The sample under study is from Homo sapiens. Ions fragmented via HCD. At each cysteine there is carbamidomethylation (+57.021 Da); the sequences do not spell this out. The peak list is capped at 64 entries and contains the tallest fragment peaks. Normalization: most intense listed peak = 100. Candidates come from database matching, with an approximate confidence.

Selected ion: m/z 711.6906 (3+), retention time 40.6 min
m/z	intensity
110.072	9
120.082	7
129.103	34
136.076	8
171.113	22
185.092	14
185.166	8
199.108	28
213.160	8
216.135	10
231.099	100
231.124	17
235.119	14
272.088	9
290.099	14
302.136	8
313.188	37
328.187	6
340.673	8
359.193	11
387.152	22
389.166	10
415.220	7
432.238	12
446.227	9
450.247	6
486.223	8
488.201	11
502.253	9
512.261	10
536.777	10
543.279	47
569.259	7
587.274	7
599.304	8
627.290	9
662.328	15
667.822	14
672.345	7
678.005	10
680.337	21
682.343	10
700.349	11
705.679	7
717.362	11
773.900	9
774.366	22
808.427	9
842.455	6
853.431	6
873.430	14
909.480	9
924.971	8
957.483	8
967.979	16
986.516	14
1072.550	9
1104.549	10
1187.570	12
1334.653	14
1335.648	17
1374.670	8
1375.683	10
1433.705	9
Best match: TPSSDVLVFDYTKHPSKPD (near certain)
PTMs: none
Elemental formula: C96H145N23O32
Monoisotopic mass: 2132.0426 Da
Mass error: +3.5 ppm
Cleavages seen: 15 of 18
What each peak is: 110.072 -> immonium H, 120.082 -> immonium F, 136.076 -> immonium Y, 171.113 -> a(2), 185.092 -> internal PS, 185.166 -> internal VL-CO, 199.108 -> b(2), 213.160 -> internal VL, 216.135 -> internal SK, 231.099 -> y(2), 235.119 -> internal HP, 272.088 -> internal SSD-H2O, 290.099 -> internal SSD, 302.136 -> internal SDV, 313.188 -> internal PSK, 328.187 -> internal DVL, 340.673 -> y(6)++, 359.193 -> y(3), 387.152 -> internal PSSD, 389.166 -> internal SSDV, 415.220 -> internal SDVL, 446.227 -> y(4), 450.247 -> internal KHPS, 486.223 -> internal PSSDV, 488.201 -> b(5), 536.777 -> y(9)++, 543.279 -> y(5), 569.259 -> b(6)-H2O, 587.274 -> b(6), 599.304 -> internal PSSDVL, 662.328 -> y(6)-H2O, 667.822 -> y(11)++, 678.005 -> y(18)+++, 680.337 -> y(6), 682.343 -> b(7)-H2O, 700.349 -> b(7), 705.679 -> p-H2O+++, 717.362 -> y(12)++, 773.900 -> y(13)++, 808.427 -> y(7), 909.480 -> y(8), 967.979 -> y(17)++, 1072.550 -> y(9), 1187.570 -> y(10), 1334.653 -> y(11), 1335.648 -> y(11) M+1, 1433.705 -> y(12)